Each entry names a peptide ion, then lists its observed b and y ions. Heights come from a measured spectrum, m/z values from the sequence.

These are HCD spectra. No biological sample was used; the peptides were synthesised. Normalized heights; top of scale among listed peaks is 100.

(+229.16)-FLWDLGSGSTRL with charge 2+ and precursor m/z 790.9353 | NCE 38
288.20 (int. 1) "y2" | 377.24 (int. 27) "b1" | 389.25 (int. 1) "y3" | 490.32 (int. 17) "b2" | 533.30 (int. 2) "y5" | 620.34 (int. 1) "y6" | 676.40 (int. 5) "b3" | 677.36 (int. 13) "y7" | 725.39 (int. 5) "b11(2+)" | 790.44 (int. 35) "y8" |
791.43 (int. 100) "b4" | 904.51 (int. 4) "b5" | 905.47 (int. 6) "y9" | 961.53 (int. 3) "b6" | 1048.57 (int. 2) "b7" | 1091.55 (int. 8) "y10" | 1105.59 (int. 2) "b8" | 1192.62 (int. 1) "b9" | 1204.63 (int. 6) "y11"

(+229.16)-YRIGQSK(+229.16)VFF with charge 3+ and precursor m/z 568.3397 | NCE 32
166.09 (int. 58) "y1" | 275.17 (int. 33) "b2(2+)" | 313.15 (int. 100) "y2" | 360.22 (int. 33) "b4(2+)" | 393.23 (int. 17) "b1" | 467.77 (int. 25) "b6(2+)" | 646.40 (int. 75) "b7(2+)" | 655.89 (int. 25) "y9(2+)" | 695.93 (int. 50) "b8(2+)" | 719.44 (int. 17) "b4" |
769.48 (int. 67) "y4" | 856.51 (int. 58) "y5" | 934.53 (int. 25) "b6" | 1041.59 (int. 33) "y7" | 1154.68 (int. 25) "y8"

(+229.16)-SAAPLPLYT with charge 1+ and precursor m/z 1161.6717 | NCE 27
283.13 (int. 2) "y2" | 317.20 (int. 3) "b1" | 388.24 (int. 9) "b2" | 459.28 (int. 51) "b3" | 493.27 (int. 20) "y4" | 556.33 (int. 10) "b4" | 669.41 (int. 100) "b5" | 703.40 (int. 16) "y6" | 766.47 (int. 2) "b6" | 774.44 (int. 5) "y7" |
845.48 (int. 1) "y8" | 879.55 (int. 24) "b7" | 1042.61 (int. 25) "b8"

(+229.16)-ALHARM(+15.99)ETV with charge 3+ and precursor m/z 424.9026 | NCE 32
110.07 (int. 67) "immonium H" | 118.09 (int. 29) "y1" | 219.13 (int. 11) "y2" | 276.18 (int. 38) "b3(2+)" | 301.21 (int. 30) "b1" | 311.70 (int. 4) "b4(2+)" | 389.75 (int. 18) "b5(2+)" | 414.29 (int. 100) "b2" | 463.27 (int. 7) "b6(2+)" | 527.79 (int. 51) "b7(2+)" |
551.35 (int. 10) "b3" | 578.31 (int. 16) "b8(2+)" | 622.39 (int. 4) "b4" | 651.31 (int. 5) "y5" | 722.35 (int. 14) "y6"

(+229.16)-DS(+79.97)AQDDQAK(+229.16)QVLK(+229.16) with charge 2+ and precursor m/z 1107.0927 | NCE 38
345.20 (int. 71) "b1" | 376.28 (int. 100) "y1" | 489.36 (int. 46) "y2" | 512.20 (int. 7) "b2" | 572.89 (int. 4) "y6(2+)" | 588.43 (int. 21) "y3" | 636.92 (int. 44) "y7(2+)" | 694.44 (int. 29) "y8(2+)" | 711.29 (int. 8) "b4" | 716.49 (int. 29) "y4" |
751.95 (int. 7) "y9(2+)" | 815.98 (int. 6) "y10(2+)" | 826.32 (int. 11) "b5" | 851.50 (int. 18) "y11(2+)" | 935.00 (int. 6) "y12(2+)" | 941.35 (int. 9) "b6" | 1073.74 (int. 16) "y5" | 1144.78 (int. 11) "y6" | 1272.84 (int. 21) "y7" | 1387.87 (int. 9) "y8" |
1502.89 (int. 4) "y9"

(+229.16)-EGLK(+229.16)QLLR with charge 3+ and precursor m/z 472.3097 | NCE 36
175.12 (int. 100) "y1" | 288.20 (int. 4) "y2" | 359.21 (int. 12) "b1" | 401.29 (int. 3) "y3" | 416.23 (int. 13) "b2" | 443.79 (int. 58) "b4(2+)" | 500.35 (int. 2) "y6(2+)" | 507.82 (int. 93) "b5(2+)" | 528.86 (int. 27) "y7(2+)" | 564.36 (int. 70) "b6(2+)" |
620.91 (int. 40) "b7(2+)" | 1014.63 (int. 1) "b5" | 1056.71 (int. 2) "y7"

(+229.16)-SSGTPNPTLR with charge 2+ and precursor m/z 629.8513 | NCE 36
175.12 (int. 100) "y1" | 288.20 (int. 11) "y2" | 317.20 (int. 25) "b1" | 404.23 (int. 11) "b2" | 461.26 (int. 10) "b3" | 486.30 (int. 15) "y4" | 562.30 (int. 67) "b4" | 600.35 (int. 8) "y5" | 697.40 (int. 27) "y6" | 773.40 (int. 78) "b6" |
855.47 (int. 8) "y8" | 942.50 (int. 19) "y9" | 971.50 (int. 13) "b8" | 1084.58 (int. 17) "b9"

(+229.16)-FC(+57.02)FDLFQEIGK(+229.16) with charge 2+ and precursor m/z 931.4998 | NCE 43
376.28 (int. 18) "y1" | 377.24 (int. 32) "b1" | 433.30 (int. 40) "y2" | 537.27 (int. 25) "b2" | 546.38 (int. 20) "y3" | 675.42 (int. 12) "y4" | 684.34 (int. 5) "b3" | 799.36 (int. 100) "b4" | 803.48 (int. 7) "y5" | 912.45 (int. 20) "b5" |
950.55 (int. 7) "y6" | 1059.52 (int. 10) "b6" | 1063.63 (int. 6) "y7" | 1187.58 (int. 11) "b7" | 1316.62 (int. 8) "b8"

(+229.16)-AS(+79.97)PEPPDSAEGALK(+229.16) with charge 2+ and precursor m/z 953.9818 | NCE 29
301.21 (int. 18) "b1" | 376.28 (int. 44) "y1" | 468.21 (int. 53) "b2" | 489.36 (int. 14) "y2" | 560.40 (int. 6) "y3" | 607.33 (int. 19) "y10(2+)" | 617.42 (int. 23) "y4" | 694.30 (int. 84) "b4" | 746.46 (int. 7) "y5" | 817.50 (int. 5) "y6" |
904.53 (int. 60) "y7" | 1003.43 (int. 13) "b7" | 1019.56 (int. 5) "y8" | 1116.61 (int. 7) "y9" | 1213.66 (int. 100) "y10" | 1290.55 (int. 5) "b10" | 1439.76 (int. 58) "y12" | 1531.69 (int. 4) "b13"

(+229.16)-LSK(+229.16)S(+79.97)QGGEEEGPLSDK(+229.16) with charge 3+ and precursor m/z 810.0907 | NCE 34
343.25 (int. 32) "b1" | 376.28 (int. 100) "y1" | 394.28 (int. 15) "b3(2+)" | 394.74 (int. 5) "y5(2+)" | 423.25 (int. 5) "y6(2+)" | 430.29 (int. 11) "b2" | 491.30 (int. 21) "y2" | 541.80 (int. 3) "b5(2+)" | 570.31 (int. 5) "b6(2+)" | 578.33 (int. 49) "y3" |
663.35 (int. 13) "b8(2+)" | 691.42 (int. 13) "y4" | 727.87 (int. 8) "b9(2+)" | 788.47 (int. 29) "y5" | 792.39 (int. 14) "b10(2+)" | 845.49 (int. 55) "y6" | 974.54 (int. 13) "y7" | 1103.58 (int. 10) "y8" | 1346.66 (int. 5) "y11"

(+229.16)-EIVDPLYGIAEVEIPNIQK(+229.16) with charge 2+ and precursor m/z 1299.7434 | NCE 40
359.21 (int. 42) "b1" | 376.28 (int. 21) "y1" | 472.30 (int. 33) "b2" | 504.33 (int. 16) "y2" | 571.37 (int. 20) "b3" | 617.42 (int. 8) "y3" | 685.40 (int. 5) "y10(2+)" | 686.39 (int. 100) "b4" | 731.46 (int. 2) "y4" | 783.45 (int. 7) "b5" |
828.51 (int. 73) "y5" | 896.53 (int. 14) "b6" | 941.60 (int. 9) "y6" | 1059.59 (int. 8) "b7" | 1070.64 (int. 6) "y7" | 1116.61 (int. 12) "b8" | 1169.71 (int. 4) "y8" | 1229.70 (int. 5) "b9" | 1298.75 (int. 3) "y9" | 1300.73 (int. 3) "b10" |
1369.79 (int. 4) "y10" | 1429.78 (int. 4) "b11" | 1528.85 (int. 3) "b12" | 1539.89 (int. 2) "y12" | 1657.89 (int. 3) "b13" | 1702.96 (int. 1) "y13" | 1913.09 (int. 2) "y15"

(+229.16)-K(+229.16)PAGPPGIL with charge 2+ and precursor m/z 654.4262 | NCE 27
399.26 (int. 3) "y4" | 406.77 (int. 9) "b4(2+)" | 455.30 (int. 14) "b5(2+)" | 496.31 (int. 12) "y5" | 503.83 (int. 1) "b6(2+)" | 532.34 (int. 25) "b7(2+)" | 553.33 (int. 4) "y6" | 587.43 (int. 20) "b1" | 588.88 (int. 100) "b8(2+)" | 721.42 (int. 10) "y8" |
755.52 (int. 3) "b3" | 812.54 (int. 6) "b4"